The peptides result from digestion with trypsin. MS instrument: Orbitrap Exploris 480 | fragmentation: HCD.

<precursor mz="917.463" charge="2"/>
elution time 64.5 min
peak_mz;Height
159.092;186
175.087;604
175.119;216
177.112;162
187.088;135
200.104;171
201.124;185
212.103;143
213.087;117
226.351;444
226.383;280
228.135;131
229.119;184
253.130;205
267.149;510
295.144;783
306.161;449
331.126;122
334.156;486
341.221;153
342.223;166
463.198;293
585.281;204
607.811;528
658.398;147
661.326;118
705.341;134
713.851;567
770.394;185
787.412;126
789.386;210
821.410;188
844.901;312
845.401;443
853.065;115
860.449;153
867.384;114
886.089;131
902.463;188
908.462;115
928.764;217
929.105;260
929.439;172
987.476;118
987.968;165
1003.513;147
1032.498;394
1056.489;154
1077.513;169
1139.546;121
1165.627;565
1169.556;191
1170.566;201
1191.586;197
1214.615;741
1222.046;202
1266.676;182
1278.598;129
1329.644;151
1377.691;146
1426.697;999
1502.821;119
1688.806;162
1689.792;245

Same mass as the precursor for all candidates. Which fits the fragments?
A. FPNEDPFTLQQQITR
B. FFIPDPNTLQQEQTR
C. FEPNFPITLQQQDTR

The peptide is FFIPDPNTLQQEQTR (B). b and y ions matched in the spectrum: 1 for A, 12 for B and 1 for C.

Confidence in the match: 99%
Ion assignments:
* 1426.70 = y12
* 295.14 = b2
* 1214.62 = y10
* 713.85 = y12^2
* 607.81 = y10^2
* 267.15 = a2
* 175.12 = y1
* 789.39 = y6
* 902.46 = y7
* 770.39 = y13^2
* 1329.64 = y11
* 1003.51 = y8
* 705.34 = y12-NH3^2
* 661.33 = y5
* 908.46 = precursor-H2O^2